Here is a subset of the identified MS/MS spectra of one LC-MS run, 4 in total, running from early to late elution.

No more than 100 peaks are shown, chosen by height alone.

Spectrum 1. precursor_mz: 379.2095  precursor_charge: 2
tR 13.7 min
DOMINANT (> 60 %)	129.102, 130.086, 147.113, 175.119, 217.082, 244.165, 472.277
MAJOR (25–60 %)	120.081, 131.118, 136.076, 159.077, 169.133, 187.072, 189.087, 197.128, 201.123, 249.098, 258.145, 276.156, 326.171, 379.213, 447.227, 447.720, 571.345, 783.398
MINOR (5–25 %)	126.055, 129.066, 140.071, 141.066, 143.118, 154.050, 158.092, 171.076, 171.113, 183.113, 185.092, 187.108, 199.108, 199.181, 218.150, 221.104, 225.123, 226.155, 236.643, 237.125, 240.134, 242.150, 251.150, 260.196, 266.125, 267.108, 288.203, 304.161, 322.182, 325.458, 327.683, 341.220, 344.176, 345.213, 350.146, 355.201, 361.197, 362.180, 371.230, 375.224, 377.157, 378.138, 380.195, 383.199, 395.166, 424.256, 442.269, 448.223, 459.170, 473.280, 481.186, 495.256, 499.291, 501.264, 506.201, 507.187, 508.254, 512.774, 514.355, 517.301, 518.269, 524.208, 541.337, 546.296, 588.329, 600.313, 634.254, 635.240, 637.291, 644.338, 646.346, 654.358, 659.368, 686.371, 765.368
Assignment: ADVPVEK
Confidence: secure
Modifications: none
Molecular formula: C33H56N8O12
Error: +3.5 ppm
Share of listed intensity explained: 24%
Protein: Calmodulin-regulated spectrin-associated protein 2 (CAMSAP2, Q08AD1)
Location: 1137-1143
Order taken from the database: none
Peak identities:
ion	m/z
y4	472.277
y1-H2O	129.102
y1	147.113
y1-NH3	130.086
y2	276.156
a3	258.145
a2	159.077
y5	571.345
b2	187.072
y4 isotope	473.280
y3	375.224
y4++	236.643
y6	686.371

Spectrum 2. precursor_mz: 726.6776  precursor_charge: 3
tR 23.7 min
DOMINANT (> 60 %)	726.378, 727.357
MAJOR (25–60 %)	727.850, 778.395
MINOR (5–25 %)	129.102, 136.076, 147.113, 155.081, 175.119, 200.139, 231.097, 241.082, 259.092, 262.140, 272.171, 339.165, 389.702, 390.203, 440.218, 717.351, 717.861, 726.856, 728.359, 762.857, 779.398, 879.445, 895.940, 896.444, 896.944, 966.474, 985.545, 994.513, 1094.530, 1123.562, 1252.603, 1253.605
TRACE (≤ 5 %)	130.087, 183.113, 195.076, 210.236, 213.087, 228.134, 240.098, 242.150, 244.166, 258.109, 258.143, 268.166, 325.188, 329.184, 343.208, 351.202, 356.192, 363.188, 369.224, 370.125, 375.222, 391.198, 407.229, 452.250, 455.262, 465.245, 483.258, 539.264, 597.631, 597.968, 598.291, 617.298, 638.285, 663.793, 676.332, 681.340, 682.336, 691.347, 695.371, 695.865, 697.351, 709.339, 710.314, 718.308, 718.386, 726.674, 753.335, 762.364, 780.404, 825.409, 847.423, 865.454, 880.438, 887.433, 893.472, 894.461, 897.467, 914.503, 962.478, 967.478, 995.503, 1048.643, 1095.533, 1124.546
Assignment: EEEPGLGDSGIQSTPGSGHAPR
Confidence: secure
Modifications: none
Molecular formula: C89H140N28O36
Error: +5.7 ppm
Share of listed intensity explained: 31%
Protein: Palmitoyltransferase ZDHHC5 (ZDHHC5, Q9C0B5)
Location: 561-582
Order taken from the database: G5-L6, G7-D8, S9-I11, G16-H19
Peak identities:
ion	m/z
y8	778.395
y8++	389.702
y19++ isotope	896.444
y19++	895.940
y8 isotope	779.398
b2-H2O	241.082
y1	175.119
y10	966.474
b2	259.092
y2	272.171
a2	231.097
y19++ 2nd isotope	896.944
y8++ isotope	390.203
y11	1094.530
y9	879.445
y19+++ isotope	597.968
y19+++	597.631
y10 isotope	967.478
y16++	762.364
y18++	847.423
y7	681.340
y3	343.208
internal-GLG	228.134
internal-PGLG	325.188
y8 2nd isotope	780.404
internal-SGI	258.143
precursor+++	726.674
y11 isotope	1095.533
y14++	676.332
b3-H2O	370.125
internal-PGL	268.166
y19-NH3++	887.433
internal-IQS	329.184

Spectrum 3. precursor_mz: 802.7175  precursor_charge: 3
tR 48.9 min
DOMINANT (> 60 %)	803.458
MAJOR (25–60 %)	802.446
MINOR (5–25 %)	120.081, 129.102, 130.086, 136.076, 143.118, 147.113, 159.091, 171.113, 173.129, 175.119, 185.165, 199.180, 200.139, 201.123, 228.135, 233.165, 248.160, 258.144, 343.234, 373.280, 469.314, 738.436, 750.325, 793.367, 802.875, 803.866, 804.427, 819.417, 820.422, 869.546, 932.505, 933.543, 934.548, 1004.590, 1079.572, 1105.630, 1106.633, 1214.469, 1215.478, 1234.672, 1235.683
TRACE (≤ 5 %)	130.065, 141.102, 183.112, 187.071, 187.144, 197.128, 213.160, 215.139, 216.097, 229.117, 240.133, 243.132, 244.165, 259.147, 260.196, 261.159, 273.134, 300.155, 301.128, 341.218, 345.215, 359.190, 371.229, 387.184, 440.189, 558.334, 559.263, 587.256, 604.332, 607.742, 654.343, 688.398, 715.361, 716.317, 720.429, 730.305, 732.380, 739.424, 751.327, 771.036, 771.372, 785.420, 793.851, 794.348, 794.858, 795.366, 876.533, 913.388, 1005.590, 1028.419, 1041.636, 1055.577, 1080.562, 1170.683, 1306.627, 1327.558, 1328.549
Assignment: SSQHFYYDGELFLSQNLETK
Confidence: secure
Modifications: none
Molecular formula: C109H156N26O36
Error: +5.4 ppm
Share of listed intensity explained: 25%
Protein: MHC class I polypeptide-related sequence A (MICA, Q29983)
Location: 129-148
Order taken from the database: S1-H4, G9-E10, S14-Q15, N16-E18
Peak identities:
ion	m/z
Imm-F	120.081
y7	819.417
y1-H2O	129.102
y1	147.113
Imm-Y	136.076
b10	1214.469
y8	932.505
y2	248.160
y7 isotope	820.422
y1-NH3	130.086
b10 isotope	1215.478
y9	1079.572
b6	750.325
b11	1327.558
b5	587.256
y5	604.332
internal-GEL	300.155
y6-NH3	715.361
a5	559.263
y3-H2O	359.190
b10++	607.742
b7	913.388
b8	1028.419
b6 isotope	751.327
b4	440.189

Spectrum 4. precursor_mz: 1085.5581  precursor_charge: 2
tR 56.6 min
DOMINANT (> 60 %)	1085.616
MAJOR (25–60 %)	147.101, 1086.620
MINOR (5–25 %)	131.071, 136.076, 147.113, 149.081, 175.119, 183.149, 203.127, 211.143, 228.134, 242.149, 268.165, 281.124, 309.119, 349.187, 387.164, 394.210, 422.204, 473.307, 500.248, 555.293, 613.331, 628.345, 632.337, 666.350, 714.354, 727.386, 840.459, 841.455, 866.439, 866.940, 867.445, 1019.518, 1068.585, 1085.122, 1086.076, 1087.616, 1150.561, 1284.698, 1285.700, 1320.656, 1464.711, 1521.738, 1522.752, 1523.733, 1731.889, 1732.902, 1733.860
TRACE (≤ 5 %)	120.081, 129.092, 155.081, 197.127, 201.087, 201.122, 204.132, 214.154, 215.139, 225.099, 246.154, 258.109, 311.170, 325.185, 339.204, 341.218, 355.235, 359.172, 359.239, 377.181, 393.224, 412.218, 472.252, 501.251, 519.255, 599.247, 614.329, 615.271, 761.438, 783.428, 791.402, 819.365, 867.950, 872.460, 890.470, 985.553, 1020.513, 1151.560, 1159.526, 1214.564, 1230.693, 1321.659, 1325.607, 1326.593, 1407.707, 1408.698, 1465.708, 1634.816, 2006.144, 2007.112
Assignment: GNGPLPLGGSGLMEEMSALLAR
Confidence: secure
Modifications: none
Molecular formula: C92H156N26O30S2
Error: +4.3 ppm
Share of listed intensity explained: 30%
Protein: Protein enabled homolog (ENAH, Q8N8S7)
Location: 433-454
Order taken from the database: G1-L5, M16-L19
Peak identities:
ion	m/z
y17++	866.439
y15	1521.738
y17++ isotope	866.940
y17	1731.889
y17 isotope	1732.902
y15 isotope	1522.752
y1	175.119
y17++ 2nd isotope	867.445
b5-NH3	422.204
internal-GPL	268.165
internal-LGG	228.134
y10	1150.561
y9	1019.518
y12	1320.656
y14	1464.711
y11++	632.337
b4-NH3	309.119
y9 isotope	1020.513
y2	246.154
y12 isotope	1321.659
y7	761.438
y8-H2O	872.460
internal-PLGG	325.185
y13	1407.707
y16	1634.816
y14 isotope	1465.708
y10 isotope	1151.560
internal-PLGGS	412.218
b6-NH3	519.255
y17++ 3rd isotope	867.950
y3	359.239
y8	890.470

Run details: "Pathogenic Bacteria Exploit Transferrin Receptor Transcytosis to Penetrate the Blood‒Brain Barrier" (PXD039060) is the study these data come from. Sample source (organism): Homo sapiens. Bacteria cross-linked to magnetic beads infected HBMECs (4 h); cells lysed by needle, bacteria-containing vesicles isolated magnetically, boiled in SDS buffer, SDS-PAGE; LC-MS/MS on Q Exactive HF, Proteome Discoverer. Recorded for this sample: strain: HBMEC (human brain microvascular endothelial cells). Digestion of the proteins employed trypsin. Setup: Q Exactive HF, HCD.